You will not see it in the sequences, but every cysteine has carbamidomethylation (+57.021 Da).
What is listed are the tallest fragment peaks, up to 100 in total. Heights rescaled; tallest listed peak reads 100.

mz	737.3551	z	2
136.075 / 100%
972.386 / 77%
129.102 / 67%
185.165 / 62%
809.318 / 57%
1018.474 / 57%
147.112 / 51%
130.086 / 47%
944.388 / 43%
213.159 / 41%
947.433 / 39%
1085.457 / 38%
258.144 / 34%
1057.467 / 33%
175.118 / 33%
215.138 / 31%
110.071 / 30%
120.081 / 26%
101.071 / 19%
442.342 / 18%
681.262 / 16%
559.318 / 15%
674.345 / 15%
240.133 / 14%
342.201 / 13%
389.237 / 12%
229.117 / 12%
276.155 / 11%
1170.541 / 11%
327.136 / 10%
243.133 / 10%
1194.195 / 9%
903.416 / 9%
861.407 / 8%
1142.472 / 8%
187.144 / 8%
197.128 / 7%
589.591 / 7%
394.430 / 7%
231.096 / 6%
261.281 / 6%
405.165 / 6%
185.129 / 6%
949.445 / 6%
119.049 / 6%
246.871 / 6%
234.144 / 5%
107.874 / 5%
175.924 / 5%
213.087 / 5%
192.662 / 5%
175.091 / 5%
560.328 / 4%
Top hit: DRDYMQYIIEK (99%)
PTMs: none
Molecular formula: C65H100N16O21S
Calculated monoisotopic mass: 1472.6970 Da
Precursor error: -0.9 ppm
Matched intensity: 52%
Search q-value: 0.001
Neutral mass: 1472.696 Da
Annotated peaks: 147.112: y1; 276.155: y2; 389.237: y3; 681.262: b5; 809.318: b6; 405.165: b6++; 972.386: b7; 1085.457: b8; 129.102: y1-H2O; 130.086: y1-NH3; 258.144: y2-H2O; 944.388: a7; 1057.467: a8; 101.071: imm. Q; 136.075: imm. Y

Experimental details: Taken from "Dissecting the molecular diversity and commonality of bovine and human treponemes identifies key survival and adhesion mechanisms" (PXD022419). Conditions of this sample: material: cell pellet. The proteins had been digested by trypsin. Measured on Q Exactive.